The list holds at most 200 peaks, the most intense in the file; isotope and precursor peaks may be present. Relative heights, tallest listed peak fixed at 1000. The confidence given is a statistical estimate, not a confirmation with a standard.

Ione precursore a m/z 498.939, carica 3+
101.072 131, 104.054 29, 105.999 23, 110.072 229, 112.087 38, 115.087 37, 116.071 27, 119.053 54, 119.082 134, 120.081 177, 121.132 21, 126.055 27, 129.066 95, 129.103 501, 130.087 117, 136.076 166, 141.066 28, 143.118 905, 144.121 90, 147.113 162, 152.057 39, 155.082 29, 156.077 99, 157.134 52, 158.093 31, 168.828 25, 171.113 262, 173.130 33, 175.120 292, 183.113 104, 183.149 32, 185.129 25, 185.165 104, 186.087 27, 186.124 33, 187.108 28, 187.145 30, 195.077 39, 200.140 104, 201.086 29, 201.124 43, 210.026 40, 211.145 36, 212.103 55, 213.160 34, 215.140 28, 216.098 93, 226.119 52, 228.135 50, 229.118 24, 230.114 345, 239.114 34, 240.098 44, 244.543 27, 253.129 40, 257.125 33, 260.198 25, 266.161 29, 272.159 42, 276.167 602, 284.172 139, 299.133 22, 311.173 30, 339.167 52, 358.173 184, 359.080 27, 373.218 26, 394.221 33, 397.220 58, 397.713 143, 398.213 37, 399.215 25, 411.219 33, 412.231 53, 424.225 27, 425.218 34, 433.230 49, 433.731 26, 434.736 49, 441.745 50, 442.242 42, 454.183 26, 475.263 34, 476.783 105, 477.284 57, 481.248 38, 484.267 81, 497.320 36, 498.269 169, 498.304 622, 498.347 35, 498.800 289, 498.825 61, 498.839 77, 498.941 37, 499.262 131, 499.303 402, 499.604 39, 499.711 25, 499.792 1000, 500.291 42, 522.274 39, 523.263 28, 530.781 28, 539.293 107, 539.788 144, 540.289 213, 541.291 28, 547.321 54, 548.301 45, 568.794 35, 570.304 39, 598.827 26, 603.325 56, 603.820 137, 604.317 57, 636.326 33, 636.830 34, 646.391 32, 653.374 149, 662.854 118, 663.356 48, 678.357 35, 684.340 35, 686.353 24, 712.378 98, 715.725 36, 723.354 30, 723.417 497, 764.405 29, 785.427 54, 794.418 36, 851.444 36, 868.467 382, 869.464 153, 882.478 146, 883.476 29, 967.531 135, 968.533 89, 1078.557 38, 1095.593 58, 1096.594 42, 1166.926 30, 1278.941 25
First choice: AVTQQVSQIQQHK, secure, 99%
Intensity explained: 38%
Bonds covered: 10 of 12
Protein match: General vesicular transport factor p115 (USO1, O60763)
Measured neutral mass: 1493.795 Da
Fragment assignments: 143.118 (a2), 129.103 (y1-H2O), 868.467 (y7), 171.113 (b2), 110.072 (immonium H), 540.289 (y4), 358.173 (int(TQQ)), 498.269 (int(QIQQ)), 147.113 (y1), 869.464 (y7 iso1), 653.374 (y5), 539.788 (y9-NH3^2+), 284.172 (y2), 603.820 (y10-NH3^2+), 967.531 (y8), 101.072 (immonium Q), 662.854 (y11^2+), 130.087 (y1-NH3), 539.293 (y9-H2O^2+), 144.121 (a2 iso1), 968.533 (y8 iso1), 484.267 (y8^2+), 1095.593 (y9), 604.317 (y10-NH3^2+ iso1), 603.325 (y10-H2O^2+), 412.231 (y3), 434.736 (y7^2+), 663.356 (y11^2+ iso1), 548.301 (y9^2+), 1096.594 (y9 iso1), 272.159 (b3), 1078.557 (y9-NH3), 498.941 (precursor^3+), 851.444 (y7-NH3), 475.263 (y8-H2O^2+), 394.221 (y3-H2O), 764.405 (y6-NH3), 266.161 (y2-H2O), 523.263 (y4-NH3), 541.291 (y4 iso1)

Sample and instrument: The sample under study is from Homo sapiens. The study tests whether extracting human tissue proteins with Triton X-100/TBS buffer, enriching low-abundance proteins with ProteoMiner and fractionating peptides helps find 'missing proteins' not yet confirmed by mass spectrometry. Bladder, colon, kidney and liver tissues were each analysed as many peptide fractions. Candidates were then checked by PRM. Sample details: material: bladder tissue; method: LC-MS/MS, Q Exactive HF. These are HCD spectra.